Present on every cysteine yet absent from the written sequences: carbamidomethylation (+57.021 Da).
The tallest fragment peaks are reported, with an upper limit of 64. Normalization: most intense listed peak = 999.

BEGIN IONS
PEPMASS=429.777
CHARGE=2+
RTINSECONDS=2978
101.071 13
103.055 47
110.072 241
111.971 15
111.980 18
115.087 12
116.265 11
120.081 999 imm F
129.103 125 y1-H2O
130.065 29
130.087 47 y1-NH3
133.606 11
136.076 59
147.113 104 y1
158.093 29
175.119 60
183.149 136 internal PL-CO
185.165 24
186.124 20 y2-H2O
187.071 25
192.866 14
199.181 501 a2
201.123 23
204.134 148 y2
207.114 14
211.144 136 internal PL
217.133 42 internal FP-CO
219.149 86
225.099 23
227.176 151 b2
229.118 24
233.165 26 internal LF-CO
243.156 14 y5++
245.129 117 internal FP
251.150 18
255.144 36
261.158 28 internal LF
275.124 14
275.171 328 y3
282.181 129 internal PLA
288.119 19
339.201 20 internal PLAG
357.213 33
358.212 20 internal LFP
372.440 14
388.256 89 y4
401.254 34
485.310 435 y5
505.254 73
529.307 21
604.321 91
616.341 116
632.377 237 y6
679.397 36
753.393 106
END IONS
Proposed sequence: ILFPLAGK
Chance of being right: 99%
Other candidates: n/a
Elemental formula: C43H71N9O9
Explained intensity: 74%
Bonds covered: 6 of 7
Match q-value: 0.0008
From protein: UDP-N-acetylmuramoyl-tripeptide--D-alanyl-D-alanine ligase (murF, S6A4N8)

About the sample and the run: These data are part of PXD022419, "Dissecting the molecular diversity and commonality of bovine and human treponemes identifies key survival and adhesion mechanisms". Recorded for this sample: organism: Treponema pedis; material: cell pellet. Protein digestion was performed with trypsin. What were the spectra measured on? Q Exactive.